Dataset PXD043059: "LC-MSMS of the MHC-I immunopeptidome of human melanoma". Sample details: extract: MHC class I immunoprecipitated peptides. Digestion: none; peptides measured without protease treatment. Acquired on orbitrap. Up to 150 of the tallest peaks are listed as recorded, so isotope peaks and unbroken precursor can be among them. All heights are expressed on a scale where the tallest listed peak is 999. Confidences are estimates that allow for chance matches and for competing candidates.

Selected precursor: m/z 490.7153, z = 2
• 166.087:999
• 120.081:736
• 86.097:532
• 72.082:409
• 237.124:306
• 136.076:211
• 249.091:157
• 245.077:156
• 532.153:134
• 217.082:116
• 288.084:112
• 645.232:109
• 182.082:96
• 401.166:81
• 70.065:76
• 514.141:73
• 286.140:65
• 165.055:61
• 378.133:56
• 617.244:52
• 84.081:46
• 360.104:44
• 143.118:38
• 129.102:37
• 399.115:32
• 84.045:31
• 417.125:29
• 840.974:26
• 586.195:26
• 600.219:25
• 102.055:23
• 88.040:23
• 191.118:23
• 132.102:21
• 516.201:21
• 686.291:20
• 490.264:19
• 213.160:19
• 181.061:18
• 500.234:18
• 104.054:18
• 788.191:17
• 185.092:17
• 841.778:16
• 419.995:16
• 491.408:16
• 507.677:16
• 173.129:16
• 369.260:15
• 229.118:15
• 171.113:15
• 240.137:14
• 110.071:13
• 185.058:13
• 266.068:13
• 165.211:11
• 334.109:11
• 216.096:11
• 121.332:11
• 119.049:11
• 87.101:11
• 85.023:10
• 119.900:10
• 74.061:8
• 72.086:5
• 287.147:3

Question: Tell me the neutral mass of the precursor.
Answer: 979.416 Da, from (m/z − 1.00728) × 2.

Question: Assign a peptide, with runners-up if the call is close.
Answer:
* DEDGDLVAF	99%

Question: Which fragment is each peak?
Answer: 72.082 immonium V, 84.045 immonium E-H2O, 86.097 immonium L/I, 87.101 immonium L/I+i, 88.040 a1, 102.055 immonium E, 120.081 immonium F, 143.118 internal VA-CO, 166.087 y1, 171.113 internal VA, 213.160 internal LV, 217.082 a2, 229.118 internal DL, 237.124 y2, 245.077 b2, 286.140 internal GDL, 288.084 internal DGD, 360.104 b3, 399.115 b4-H2O, 401.166 internal DGDL, 417.125 b4, 514.141 b5-H2O, 532.153 b5, 617.244 a6, 645.232 b6

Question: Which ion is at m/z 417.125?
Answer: m/z 417.125 is labelled b4, which refers to the first 4 residues (DEDG), charge 1+.